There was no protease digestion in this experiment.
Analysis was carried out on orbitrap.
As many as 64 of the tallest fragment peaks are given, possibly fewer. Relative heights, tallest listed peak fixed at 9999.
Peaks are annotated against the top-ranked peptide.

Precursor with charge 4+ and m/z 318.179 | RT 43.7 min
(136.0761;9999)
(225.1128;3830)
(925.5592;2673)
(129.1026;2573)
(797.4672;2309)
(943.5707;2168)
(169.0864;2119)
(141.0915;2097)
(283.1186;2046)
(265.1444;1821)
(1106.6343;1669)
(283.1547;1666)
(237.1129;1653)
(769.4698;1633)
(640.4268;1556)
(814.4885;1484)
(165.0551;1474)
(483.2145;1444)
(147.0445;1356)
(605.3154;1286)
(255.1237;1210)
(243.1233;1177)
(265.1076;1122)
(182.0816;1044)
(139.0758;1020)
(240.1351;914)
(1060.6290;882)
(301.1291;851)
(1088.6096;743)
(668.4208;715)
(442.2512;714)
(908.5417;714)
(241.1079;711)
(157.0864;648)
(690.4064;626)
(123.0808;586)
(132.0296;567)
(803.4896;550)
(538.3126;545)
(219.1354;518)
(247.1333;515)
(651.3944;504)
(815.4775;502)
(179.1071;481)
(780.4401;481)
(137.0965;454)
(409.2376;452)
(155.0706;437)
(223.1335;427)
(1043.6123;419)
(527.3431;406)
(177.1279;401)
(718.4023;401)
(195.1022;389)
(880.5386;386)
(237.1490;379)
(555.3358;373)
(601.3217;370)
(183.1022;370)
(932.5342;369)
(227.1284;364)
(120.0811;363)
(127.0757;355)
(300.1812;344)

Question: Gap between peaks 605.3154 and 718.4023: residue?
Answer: The peaks are 113.0869 apart, matching leucine or isoleucine (L/I) with residue mass 113.0841.

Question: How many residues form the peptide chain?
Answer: 9 amino acid residues.

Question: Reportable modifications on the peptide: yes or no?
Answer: None.

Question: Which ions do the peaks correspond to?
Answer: 136.0761 (imm. Y), 182.0816 (y1), 225.1128 (b3 2+), 240.1351 (b5 3+), 442.2512 (ERR internal), 555.3358 (ERRL internal), 605.3154 (b4), 690.4064 (a5), 718.4023 (b5), 803.4896 (y6-H2O), 1060.6290 (a8), 1088.6096 (b8), 1106.6343 (y8)

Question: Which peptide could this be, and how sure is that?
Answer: YERRLIEKY [0.95]

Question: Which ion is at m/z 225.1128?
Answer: At m/z 225.1128 the ion is b3 2+, which denotes the first 3 residues (YER), charge 2+.

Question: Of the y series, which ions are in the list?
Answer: y1 and y8.